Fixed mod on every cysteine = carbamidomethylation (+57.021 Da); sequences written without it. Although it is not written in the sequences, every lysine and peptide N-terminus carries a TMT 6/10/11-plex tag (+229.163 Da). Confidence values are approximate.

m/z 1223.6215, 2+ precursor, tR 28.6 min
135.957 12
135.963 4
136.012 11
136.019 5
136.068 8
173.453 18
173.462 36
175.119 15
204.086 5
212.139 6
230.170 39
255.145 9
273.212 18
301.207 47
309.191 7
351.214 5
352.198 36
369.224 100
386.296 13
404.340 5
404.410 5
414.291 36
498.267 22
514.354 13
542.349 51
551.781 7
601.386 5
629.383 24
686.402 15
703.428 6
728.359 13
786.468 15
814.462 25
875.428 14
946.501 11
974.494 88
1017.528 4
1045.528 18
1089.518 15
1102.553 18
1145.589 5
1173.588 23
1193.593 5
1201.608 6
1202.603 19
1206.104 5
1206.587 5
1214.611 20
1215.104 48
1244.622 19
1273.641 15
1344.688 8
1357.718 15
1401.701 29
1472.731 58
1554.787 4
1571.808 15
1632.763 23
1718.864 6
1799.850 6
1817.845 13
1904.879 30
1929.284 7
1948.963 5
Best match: ALQSGQCAGAALDVFTEEPPR
Estimated confidence: 0.99
Modified residues: only the fixed ones
Formula: C102[13C]4H169N28[15N]O35S
Theoretical neutral mass: 2445.2161 Da
Share of listed intensity explained: 87%
Bonds covered: 18 of 20
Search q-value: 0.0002
Protein: D-3-phosphoglycerate dehydrogenase (PHGDH, O43175)
Protein's organism: Homo sapiens
Order not fixed by the main ion series: T16-E17
Fragment ions:
- y1, 175.12
- tag ion, 230.17
- y2-NH3, 255.15
- a1, 273.21
- b1, 301.21
- y3-H2O, 351.21
- y3-NH3, 352.20
- y3, 369.22
- a2, 386.30
- b2, 414.29
- y4, 498.27
- a3, 514.35
- b3, 542.35
- a4, 601.39
- b4, 629.38
- b5, 686.40
- y6, 728.36
- a6, 786.47
- b6, 814.46
- y7, 875.43
- a7, 946.50
- b7, 974.49
- a8, 1017.53
- b8, 1045.53
- y9, 1089.52
- b9, 1102.55
- a10, 1145.59
- b10, 1173.59
- y10, 1202.60
- p-H2O^2+, 1214.61
- p-NH3^2+, 1215.10
- b11, 1244.62
- y11, 1273.64
- y12, 1344.69
- b12, 1357.72
- y13, 1401.70
- b13, 1472.73
- b14-NH3, 1554.79
- b14, 1571.81
- y15, 1632.76
- b15, 1718.86
- y17-H2O, 1799.85
- y17, 1817.85
- y18, 1904.88
- b17, 1948.96

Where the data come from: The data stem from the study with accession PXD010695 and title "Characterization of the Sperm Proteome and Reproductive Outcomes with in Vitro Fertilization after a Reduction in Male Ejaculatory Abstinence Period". Species sampled: Homo sapiens. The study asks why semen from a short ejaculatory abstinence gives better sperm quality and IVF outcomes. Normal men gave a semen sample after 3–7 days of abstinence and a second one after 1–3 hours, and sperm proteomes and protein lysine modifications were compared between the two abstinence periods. Experimental condition: material: sperm from semen; clinical group: normal. Digestion: trypsin. Run on Orbitrap Fusion, fragmented with HCD.